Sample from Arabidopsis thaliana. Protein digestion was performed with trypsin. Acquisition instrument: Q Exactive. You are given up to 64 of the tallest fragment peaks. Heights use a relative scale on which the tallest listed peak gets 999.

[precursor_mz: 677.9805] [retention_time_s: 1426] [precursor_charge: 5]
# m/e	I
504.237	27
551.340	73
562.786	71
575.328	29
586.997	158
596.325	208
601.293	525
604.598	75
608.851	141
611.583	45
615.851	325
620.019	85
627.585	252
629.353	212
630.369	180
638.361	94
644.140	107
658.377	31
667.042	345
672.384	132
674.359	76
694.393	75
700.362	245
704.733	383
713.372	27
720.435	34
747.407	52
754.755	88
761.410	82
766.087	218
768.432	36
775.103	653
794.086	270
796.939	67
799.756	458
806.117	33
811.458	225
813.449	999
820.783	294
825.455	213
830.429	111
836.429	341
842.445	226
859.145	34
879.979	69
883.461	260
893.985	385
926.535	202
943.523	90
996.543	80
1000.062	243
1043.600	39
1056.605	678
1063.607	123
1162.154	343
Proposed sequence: LQRQLEDLQIQRQHVIIPNHILVPEAER
How sure: near certain
Other possibilities: -
Mods: none | Elemental formula: C149H249N47O43 | Calculated monoisotopic mass: 3384.8742 Da | Precursor mass error: -2.4 ppm | Cleavages seen: 15 of 27 | Order taken from the database: L1-E6, I10-Q13, P18-N19, E25-R28
Assignments: 504.237 is y4; 575.328 is internal PNHIL; 596.325 is b14+++; 601.293 is y5; 629.353 is b15+++; 667.042 is b16+++; 694.393 is y12++; 700.362 is y6; 704.733 is b17+++; 754.755 is y19+++; 768.432 is b6; 775.103 is b19+++; 813.449 is y7; 820.783 is b20+++; 825.455 is b13++; 883.461 is b7; 893.985 is b14++; 926.535 is y8; 943.523 is b15++; 996.543 is b8; 1000.062 is b16++; 1056.605 is b17++; 1162.154 is b19++